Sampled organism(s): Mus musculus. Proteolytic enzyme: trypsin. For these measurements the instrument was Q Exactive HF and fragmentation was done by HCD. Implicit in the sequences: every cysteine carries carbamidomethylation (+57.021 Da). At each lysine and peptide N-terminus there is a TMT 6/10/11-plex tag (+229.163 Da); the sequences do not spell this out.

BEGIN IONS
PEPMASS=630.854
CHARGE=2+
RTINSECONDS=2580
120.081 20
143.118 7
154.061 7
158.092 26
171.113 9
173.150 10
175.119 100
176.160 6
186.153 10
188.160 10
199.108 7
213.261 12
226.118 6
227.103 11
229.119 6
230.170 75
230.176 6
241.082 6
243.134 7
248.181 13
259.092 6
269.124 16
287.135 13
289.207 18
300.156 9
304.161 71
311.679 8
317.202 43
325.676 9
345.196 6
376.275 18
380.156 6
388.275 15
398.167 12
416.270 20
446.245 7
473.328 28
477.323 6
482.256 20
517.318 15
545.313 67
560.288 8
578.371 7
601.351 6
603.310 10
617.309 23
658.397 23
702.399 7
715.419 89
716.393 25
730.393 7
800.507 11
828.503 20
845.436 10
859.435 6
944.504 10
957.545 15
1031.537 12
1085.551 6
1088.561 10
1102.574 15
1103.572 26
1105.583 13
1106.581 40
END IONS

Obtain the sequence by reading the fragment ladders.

Precursor record: m/z 630.854 | charge 2+ | neutral mass 1259.693 Da.

y-ion ladder, read starting at the C-terminus, from H2O plus a proton (19.018):
y1 175.119: +156.101 = R
y2 304.161: +129.042 = E
y? 603.310: +299.149 = possibly L/I + W (order not shown)
y? 716.393: +113.083 = L/I
y? 845.436: +129.043 = E
y? 944.504: +99.068 = V
Final y -> MH+: 316.20 = S with the terminal +229.16

The b series goes from the N-terminus, and its starting value is a proton (1.007):
b1 317.202: +316.195 = S with the terminal +229.16
b2 416.270: +99.068 = V
b3 545.313: +129.043 = E
b4 658.397: +113.084 = L/I
b5 715.419: +57.022 = G
b6 828.503: +113.084 = L/I
b7 957.545: +129.042 = E
How far from the last b ion to MH+ minus water? 285.15 = possibly E + R, or V + W (order not shown)

The spectrum matches SVELGLEER, whose calculated mass is 1259.692 Da. The masses do not tell L from I, so that choice is not read from the ladders.

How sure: 0.99
Annotation: [(175.119, "y1"), (304.161, "y2"), (603.310, "y5"), (716.393, "y6"), (845.436, "y7"), (944.504, "y8"), (317.202, "b1"), (416.270, "b2"), (545.313, "b3"), (658.397, "b4"), (715.419, "b5"), (828.503, "b6"), (957.545, "b7"), (158.092, "y1-NH3"), (287.135, "y2-NH3"), (289.207, "a1"), (388.275, "a2"), (517.318, "a3"), (800.507, "a6"), (143.118, "int LG-CO"), (171.113, "int LG"), (229.119, "int VE"), (241.082, "int EE-H2O"), (243.134, "int EL"), (259.092, "int EE"), (300.156, "int ELG"), (230.170, "whole tag")]